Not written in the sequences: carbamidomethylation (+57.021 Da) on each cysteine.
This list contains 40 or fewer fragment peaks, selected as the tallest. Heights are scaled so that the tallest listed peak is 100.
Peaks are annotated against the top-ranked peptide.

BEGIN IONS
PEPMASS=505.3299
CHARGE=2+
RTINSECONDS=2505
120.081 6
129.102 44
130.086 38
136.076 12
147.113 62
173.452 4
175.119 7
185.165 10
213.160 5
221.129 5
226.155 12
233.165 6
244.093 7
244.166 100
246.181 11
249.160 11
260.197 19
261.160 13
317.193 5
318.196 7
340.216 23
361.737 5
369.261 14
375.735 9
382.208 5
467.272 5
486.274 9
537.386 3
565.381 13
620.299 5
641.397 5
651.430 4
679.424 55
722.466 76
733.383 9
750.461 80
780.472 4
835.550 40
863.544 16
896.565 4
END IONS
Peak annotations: 147.113 y1 +K | 260.197 y2 +I | 641.397 y6 | 896.565 y8 +VR | 213.160 b2 +IV | 369.261 b3 +R | 565.381 b5 +PV | 679.424 b6 +N | 340.216 b6²⁺ | 750.461 b7 +A | 375.735 b7²⁺ | 863.544 b8 +I | 129.102 y1-H2O | 130.086 y1-NH3 | 780.472 y7-NH3 | 185.165 a2 | 537.386 a5 | 651.430 a6 | 722.466 a7 | 835.550 a8 | 382.208 int. PVNA | 467.272 int. RPVN
Candidates:
1) IVRPVNAIK, very strong, 99%
PTMs: none | Protein match: Pyruvate synthase (nifJ, D5RD18)

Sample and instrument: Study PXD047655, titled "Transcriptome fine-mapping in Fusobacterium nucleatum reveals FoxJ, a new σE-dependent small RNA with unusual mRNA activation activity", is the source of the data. Sample species: Fusobacterium nucleatum subsp. nucleatum ATCC 23726. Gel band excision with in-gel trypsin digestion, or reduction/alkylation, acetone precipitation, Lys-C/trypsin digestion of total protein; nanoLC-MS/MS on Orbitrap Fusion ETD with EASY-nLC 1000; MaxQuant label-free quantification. Sample details: strain: ATCC 23726; material: cells; genome: NZ_CP028109.1. Protease used: trypsin. The instrument in this experiment was Orbitrap Fusion; ions were fragmented by HCD.